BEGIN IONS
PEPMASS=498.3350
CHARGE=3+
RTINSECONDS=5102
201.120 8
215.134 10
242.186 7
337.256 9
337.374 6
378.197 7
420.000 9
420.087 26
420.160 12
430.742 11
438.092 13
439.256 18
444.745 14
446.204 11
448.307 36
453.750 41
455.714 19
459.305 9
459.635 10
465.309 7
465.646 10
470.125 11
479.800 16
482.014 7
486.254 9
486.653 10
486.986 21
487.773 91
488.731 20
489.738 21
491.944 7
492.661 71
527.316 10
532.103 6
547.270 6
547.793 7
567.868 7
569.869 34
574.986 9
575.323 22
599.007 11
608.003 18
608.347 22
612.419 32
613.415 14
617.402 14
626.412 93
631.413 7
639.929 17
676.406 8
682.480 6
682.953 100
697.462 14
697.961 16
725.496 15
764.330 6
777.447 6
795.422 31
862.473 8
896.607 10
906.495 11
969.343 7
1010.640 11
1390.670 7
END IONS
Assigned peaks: y12 2+ (682.95) | y11 2+ (626.41) | p-NH3 3+ (492.66) | y8 2+ (448.31) | y10 2+ (569.87) | y5 (612.42) | b11 2+ (639.93) | y6 (725.50) | y11-H2O 2+ (617.40) | y9 (1010.64) | b3-H2O (337.26) | b2 (242.19) | b11-NH3 2+ (631.41)
Leading candidate: KLIKDGLIIRKPV (0.99)
Modified residues: none
Calculated mass: 1491.9865 Da
Precursor mass error: -2.2 ppm
Explained intensity: 38%
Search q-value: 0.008
From protein: Large ribosomal subunit protein eL19 (RPL19, P84098)
Residues: 43-55
Species: Homo sapiens
Order not shown by the fragments: G6-L7, I9-K11, P12-V13

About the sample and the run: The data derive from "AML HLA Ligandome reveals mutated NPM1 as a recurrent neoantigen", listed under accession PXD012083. Organism(s): Homo sapiens. No protease step here; the peptides were measured undigested. Spectra were acquired by CID fragmentation.